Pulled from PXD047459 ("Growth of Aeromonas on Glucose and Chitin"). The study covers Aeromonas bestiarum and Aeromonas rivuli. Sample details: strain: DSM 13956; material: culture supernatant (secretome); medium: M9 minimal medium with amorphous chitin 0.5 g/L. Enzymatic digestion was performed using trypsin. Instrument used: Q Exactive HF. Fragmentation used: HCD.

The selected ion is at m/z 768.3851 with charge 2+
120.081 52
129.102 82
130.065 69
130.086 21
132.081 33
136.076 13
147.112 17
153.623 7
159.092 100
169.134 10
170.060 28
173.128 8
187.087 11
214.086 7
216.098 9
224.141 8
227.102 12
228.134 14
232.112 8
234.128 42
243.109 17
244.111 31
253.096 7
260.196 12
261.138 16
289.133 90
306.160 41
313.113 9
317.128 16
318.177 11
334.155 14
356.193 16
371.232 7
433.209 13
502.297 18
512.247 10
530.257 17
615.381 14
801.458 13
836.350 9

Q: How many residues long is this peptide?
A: 12 residues in total.

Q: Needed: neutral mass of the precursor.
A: 1534.756 Da; that is (m/z − 1.00728) times 2.

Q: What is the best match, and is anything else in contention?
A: WFESNAWLNQLK 99%

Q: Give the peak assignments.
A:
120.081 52 F immonium
129.102 82 y1-H2O
130.065 69 ?
130.086 21 y1-NH3
132.081 33 ?
136.076 13 ?
147.112 17 y1
153.623 7 ?
159.092 100 W immonium
169.134 10 ?
170.060 28 ?
173.128 8 ?
187.087 11 ?
214.086 7 ?
216.098 9 ?
224.141 8 ?
227.102 12 ?
228.134 14 ?
232.112 8 ?
234.128 42 ?
243.109 17 ?
244.111 31 ?
253.096 7 ?
260.196 12 y2
261.138 16 ?
289.133 90 ?
306.160 41 a2
313.113 9 ?
317.128 16 ?
318.177 11 ?
334.155 14 b2
356.193 16 int(LNQ)
371.232 7 y3-NH3
433.209 13 ?
502.297 18 y4
512.247 10 ?
530.257 17 ?
615.381 14 y5
801.458 13 y6
836.350 9 ?

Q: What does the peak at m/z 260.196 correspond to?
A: m/z 260.196 = y2; the last 2 residues (LK), charge 1+.

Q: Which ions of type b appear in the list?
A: b2.